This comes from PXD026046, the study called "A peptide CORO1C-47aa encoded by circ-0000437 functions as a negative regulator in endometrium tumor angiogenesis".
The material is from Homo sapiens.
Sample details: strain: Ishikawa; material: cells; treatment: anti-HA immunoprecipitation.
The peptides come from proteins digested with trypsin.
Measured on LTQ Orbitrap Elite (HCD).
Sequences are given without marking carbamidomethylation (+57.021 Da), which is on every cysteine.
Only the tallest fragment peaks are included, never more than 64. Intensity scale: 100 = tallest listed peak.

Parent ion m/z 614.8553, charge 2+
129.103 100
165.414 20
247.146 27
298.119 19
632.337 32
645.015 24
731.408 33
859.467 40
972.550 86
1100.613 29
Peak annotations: 632.34 (y5); 731.41 (y6 +V); 859.47 (y7 +Q); 972.55 (y8 +L); 1100.61 (y9 +Q)
Assignment: KQLQVELQSR
Confidence: 0.99
Competing matches: -
Mods: none
Elemental formula: C52H93N17O17
Theoretical neutral mass: 1227.6935 Da
Bond coverage: 5 of 9
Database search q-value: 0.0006
Measured neutral mass: 1227.696 Da
Stretches of unproven order: E6-R10